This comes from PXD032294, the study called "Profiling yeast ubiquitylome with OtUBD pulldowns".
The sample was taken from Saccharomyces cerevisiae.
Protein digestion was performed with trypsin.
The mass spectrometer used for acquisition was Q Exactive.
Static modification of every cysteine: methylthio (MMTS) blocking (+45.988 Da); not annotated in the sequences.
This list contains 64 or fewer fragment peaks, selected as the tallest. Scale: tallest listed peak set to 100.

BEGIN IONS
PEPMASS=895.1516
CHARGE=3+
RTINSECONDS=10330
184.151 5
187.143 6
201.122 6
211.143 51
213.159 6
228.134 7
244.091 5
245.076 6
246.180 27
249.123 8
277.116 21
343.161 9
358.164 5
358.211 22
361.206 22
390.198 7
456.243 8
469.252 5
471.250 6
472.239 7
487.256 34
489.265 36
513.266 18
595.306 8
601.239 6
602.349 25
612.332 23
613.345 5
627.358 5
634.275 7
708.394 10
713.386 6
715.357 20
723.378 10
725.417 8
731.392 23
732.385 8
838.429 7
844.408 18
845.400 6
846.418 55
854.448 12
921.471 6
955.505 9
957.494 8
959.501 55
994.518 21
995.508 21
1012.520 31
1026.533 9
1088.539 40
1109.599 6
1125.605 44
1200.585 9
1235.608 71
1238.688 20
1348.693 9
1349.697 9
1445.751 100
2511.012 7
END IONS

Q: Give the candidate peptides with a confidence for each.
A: VAVDNLLETGLLPIFELDEIQDVK (secure, 99%)

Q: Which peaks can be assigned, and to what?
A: 211.143 = int. LP, 228.134 = int. NL, 244.091 = int. QD, 245.076 = int. DE, 246.180 = y2+, 249.123 = int. FE-CO, 277.116 = int. FE, 343.161 = int. DNL, 358.211 = int. PIF, 361.206 = y3+, 390.198 = int. IFE, 456.243 = int. DNLL, 471.250 = y4-H2O+, 472.239 = y4-NH3+, 487.256 = int. PIFE, 489.265 = y4+, 595.306 = b6-NH3+, 602.349 = y5+, 612.332 = b6+, 708.394 = b7-NH3+, 713.386 = y6-H2O+, 723.378 = y12++, 725.417 = b7+, 731.392 = y6+, 846.418 = y7+, 955.505 = b9+, 959.501 = y8+, 994.518 = b10-H2O+, 995.508 = b10-NH3+, 1012.520 = b10+, 1088.539 = y9+, 1125.605 = b11+, 1235.608 = y10+, 1238.688 = b12+, 1348.693 = y11+, 1349.697 = y11+ isotope, 1445.751 = y12+

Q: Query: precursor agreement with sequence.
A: From the calculated m/z, 895.1529, an error of -1.4 ppm follows.

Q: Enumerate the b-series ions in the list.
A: b6, b7, b9, b10, b11 and b12.

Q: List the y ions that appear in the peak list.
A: y2, y3, y4, y5, y6, y7, y8, y9, y10, y11 and y12.

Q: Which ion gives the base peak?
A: For m/z 1445.751, the assignment is y12+: the last 12 residues (PIFELDEIQDVK), charge 1+.